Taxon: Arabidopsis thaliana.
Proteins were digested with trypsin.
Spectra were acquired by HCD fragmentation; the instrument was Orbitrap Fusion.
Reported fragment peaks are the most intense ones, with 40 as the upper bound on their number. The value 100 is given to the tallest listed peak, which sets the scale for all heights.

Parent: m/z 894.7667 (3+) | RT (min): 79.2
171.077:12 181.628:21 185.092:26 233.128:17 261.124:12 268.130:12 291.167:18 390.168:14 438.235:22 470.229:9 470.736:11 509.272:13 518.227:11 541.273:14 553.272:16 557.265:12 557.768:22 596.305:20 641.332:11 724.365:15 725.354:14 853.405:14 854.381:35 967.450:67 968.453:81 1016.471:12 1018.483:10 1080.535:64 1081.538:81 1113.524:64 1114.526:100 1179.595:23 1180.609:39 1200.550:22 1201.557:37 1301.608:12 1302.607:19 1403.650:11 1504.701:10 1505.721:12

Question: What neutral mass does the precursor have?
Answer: Multiplying (m/z − 1.00728) by 3 gives a neutral mass of 2681.278 Da.

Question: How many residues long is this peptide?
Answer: 25 residues in total.

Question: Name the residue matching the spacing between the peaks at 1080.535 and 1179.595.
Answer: The match is valine (V): gap 99.060, residue mass 99.068.

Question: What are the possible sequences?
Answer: TTNVHGDELIVTTTSPYEQSAFGSK 90%; TTNVHGDELISTTISPYEQSAFGSK 5%

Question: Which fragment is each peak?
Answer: 291.167 is y3 +GSK, 438.235 is y4 +F, 509.272 is y5 +A, 596.305 is y6 +S, 724.365 is y7 +Q, 853.405 is y8 +E, 1016.471 is y9 +Y, 1113.524 is y10 +P, 557.265 is y10^2+, 1200.550 is y11 +S, 1301.608 is y12 +T, 553.272 is b5, 967.450 is b9, 1080.535 is b10 +I, 1179.595 is b11 +V, 185.092 is b2-H2O, 1114.526 is b21-NH3^2+, 233.128 is internal-PY-CO, 261.124 is internal-PY, 390.168 is internal-PYE, 518.227 is internal-PYEQ, 968.453 is b9 isotope, 1081.538 is b10 isotope, 1302.607 is y12 isotope

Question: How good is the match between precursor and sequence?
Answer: Theory gives m/z 894.7680; the error is then -1.4 ppm.

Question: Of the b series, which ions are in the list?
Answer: b5, b9, b10 and b11.

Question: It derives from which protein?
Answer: Pre-mRNA-processing-splicing factor 8A (PRP8A, Q9SSD2), residues 2070 to 2094; number of other genes with the same peptide: 2.

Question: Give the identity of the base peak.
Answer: The ion b21-NH3^2+ gives the peak at m/z 1114.526; it corresponds to the first 21 residues (TTNVHGDELIVTTTSPYEQSA), charge 2+ after loss of ammonia.